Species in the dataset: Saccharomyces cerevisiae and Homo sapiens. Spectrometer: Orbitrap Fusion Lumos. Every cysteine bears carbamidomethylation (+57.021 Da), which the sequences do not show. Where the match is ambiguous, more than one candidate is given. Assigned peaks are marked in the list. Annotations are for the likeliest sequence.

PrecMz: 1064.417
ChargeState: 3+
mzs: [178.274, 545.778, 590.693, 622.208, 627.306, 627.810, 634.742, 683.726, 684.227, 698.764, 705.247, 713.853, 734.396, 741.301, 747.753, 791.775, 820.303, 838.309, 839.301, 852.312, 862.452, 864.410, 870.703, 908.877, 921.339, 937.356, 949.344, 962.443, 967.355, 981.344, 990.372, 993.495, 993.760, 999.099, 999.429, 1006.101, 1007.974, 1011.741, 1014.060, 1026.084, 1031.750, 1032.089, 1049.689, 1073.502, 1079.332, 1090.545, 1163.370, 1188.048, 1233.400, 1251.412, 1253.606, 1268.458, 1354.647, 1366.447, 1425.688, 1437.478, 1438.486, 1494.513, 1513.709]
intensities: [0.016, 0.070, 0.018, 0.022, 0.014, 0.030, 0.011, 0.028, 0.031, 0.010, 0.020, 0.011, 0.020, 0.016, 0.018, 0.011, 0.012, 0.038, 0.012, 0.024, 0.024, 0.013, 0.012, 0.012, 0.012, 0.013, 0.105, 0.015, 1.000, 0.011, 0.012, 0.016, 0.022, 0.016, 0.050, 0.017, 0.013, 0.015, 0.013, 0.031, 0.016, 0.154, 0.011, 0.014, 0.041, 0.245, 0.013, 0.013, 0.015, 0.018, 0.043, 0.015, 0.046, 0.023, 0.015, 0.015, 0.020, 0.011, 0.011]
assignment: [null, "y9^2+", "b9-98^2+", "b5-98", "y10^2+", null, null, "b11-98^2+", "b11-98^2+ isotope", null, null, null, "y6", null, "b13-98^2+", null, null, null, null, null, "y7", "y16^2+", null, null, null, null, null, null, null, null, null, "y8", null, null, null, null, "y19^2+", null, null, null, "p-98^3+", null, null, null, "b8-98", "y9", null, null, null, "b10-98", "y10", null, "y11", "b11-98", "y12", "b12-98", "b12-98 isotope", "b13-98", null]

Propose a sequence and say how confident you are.
(+42.01)-S(+79.97)DEEHT(+79.97)FETADAGSSATYPMQCSALRK (highly likely)

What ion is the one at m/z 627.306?
m/z 627.306 is due to y10^2+, that is, the last 10 residues (YPMQCSALRK), charge 2+.

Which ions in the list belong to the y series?
y6, y7, y8, y9, y10, y11, y12, y16 and y19.